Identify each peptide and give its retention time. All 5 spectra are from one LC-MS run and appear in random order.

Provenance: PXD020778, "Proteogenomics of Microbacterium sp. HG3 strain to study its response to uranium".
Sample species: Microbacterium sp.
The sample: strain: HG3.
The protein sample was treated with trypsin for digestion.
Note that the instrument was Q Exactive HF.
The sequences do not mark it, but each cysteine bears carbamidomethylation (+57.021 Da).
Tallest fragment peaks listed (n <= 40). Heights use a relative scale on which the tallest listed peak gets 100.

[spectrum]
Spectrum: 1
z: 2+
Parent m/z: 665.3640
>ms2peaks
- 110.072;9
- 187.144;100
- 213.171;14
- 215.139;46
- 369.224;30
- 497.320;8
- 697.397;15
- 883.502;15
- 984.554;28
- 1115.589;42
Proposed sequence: TIMTSVAEKPPR, confident, 99%
Peak assignments:
* 187.144 = a2
* 215.139 = b2
* 369.224 = y3
* 497.320 = y4
* 697.397 = y6
* 883.502 = y8
* 984.554 = y9
* 1115.589 = y10
tR = 17.9 min

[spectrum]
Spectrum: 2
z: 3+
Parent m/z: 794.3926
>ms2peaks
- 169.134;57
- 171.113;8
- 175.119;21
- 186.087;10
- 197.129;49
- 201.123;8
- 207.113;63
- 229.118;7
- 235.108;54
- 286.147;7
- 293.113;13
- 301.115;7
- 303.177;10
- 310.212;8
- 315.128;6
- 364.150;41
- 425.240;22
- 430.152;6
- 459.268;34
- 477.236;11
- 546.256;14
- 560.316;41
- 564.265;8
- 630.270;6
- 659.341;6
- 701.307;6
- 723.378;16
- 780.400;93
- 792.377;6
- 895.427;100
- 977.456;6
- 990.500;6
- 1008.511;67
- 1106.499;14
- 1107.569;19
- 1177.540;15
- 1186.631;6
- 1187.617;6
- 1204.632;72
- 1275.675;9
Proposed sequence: AYELSLDGQEAPVIDGYTGVQR, confident, 99%
Peak assignments:
* 169.134 = int PV-CO
* 175.119 = y1
* 186.087 = int GQ
* 197.129 = int PV
* 201.123 = int LS
* 207.113 = a2
* 229.118 = int LD
* 235.108 = b2
* 293.113 = int YE
* 301.115 = int DGQ
* 303.177 = y2
* 310.212 = int PVI
* 315.128 = int GQE
* 364.150 = b3
* 425.240 = int PVID
* 459.268 = y4
* 477.236 = b4
* 546.256 = b5-H2O
* 560.316 = y5
* 564.265 = b5
* 659.341 = b6-H2O
* 723.378 = y6
* 780.400 = y7
* 792.377 = b7
* 895.427 = y8
* 977.456 = b9
* 990.500 = y9-H2O
* 1008.511 = y9
* 1106.499 = b10
* 1177.540 = b11
* 1186.631 = y11-H2O
* 1204.632 = y11
* 1275.675 = y12
tR = 81.5 min

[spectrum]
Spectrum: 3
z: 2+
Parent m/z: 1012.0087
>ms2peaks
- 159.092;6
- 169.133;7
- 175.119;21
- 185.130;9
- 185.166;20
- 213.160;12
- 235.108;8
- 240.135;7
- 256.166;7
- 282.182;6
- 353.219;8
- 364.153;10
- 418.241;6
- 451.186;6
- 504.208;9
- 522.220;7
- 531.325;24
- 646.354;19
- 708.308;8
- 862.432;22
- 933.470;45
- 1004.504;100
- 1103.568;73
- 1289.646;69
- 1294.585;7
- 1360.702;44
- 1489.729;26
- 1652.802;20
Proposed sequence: IVSAYEAWVAATDDLATAR, confident, 99%
Peak assignments:
* 159.092 = imm(W)
* 175.119 = y1
* 185.130 = int LA
* 185.166 = a2
* 213.160 = b2
* 235.108 = int AY
* 282.182 = b3-H2O
* 353.219 = b4-H2O
* 364.153 = int AYE
* 418.241 = y4
* 451.186 = int SAYE
* 531.325 = y5
* 646.354 = y6
* 862.432 = y8
* 933.470 = y9
* 1004.504 = y10
* 1103.568 = y11
* 1289.646 = y12
* 1360.702 = y13
* 1489.729 = y14
* 1652.802 = y15
tR = 106.6 min

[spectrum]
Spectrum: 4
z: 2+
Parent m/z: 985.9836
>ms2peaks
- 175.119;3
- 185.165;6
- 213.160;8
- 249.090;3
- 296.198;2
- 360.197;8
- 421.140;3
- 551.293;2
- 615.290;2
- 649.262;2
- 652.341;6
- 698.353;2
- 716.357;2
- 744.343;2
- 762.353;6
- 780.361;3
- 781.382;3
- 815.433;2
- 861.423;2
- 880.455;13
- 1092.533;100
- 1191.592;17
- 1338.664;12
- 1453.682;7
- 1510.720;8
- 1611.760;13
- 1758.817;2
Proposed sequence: VLM[Oxidation]TGDFVPDVETGATFR, confident, 99%
Peak assignments:
* 175.119 = y1
* 185.165 = a2
* 213.160 = b2
* 249.090 = int M[Oxidation]T
* 296.198 = b3-CH4SO
* 360.197 = b3
* 421.140 = int M[Oxidation]TGD
* 551.293 = y5
* 615.290 = b6-H2O
* 652.341 = y6
* 716.357 = b7-CH4SO
* 762.353 = b7-H2O
* 780.361 = b7
* 781.382 = y7
* 815.433 = b8-CH4SO
* 861.423 = b8-H2O
* 880.455 = y8
* 1092.533 = y10
* 1191.592 = y11
* 1338.664 = y12
* 1453.682 = y13
* 1510.720 = y14
* 1611.760 = y15
* 1758.817 = y16
tR = 80.8 min

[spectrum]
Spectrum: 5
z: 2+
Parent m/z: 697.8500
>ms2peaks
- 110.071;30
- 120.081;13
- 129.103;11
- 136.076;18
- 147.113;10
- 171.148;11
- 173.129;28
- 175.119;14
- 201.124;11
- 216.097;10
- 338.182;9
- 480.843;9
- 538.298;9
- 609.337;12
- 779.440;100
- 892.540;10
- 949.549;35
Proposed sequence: DDNTGIGLATVYR, confident, 99%
Peak assignments:
* 136.076 = imm(Y)
* 173.129 = int TV-CO
* 175.119 = y1
* 201.124 = int TV
* 216.097 = int NT
* 338.182 = y2
* 538.298 = y4
* 609.337 = y5
* 779.440 = y7
* 949.549 = y9
tR = 63.0 min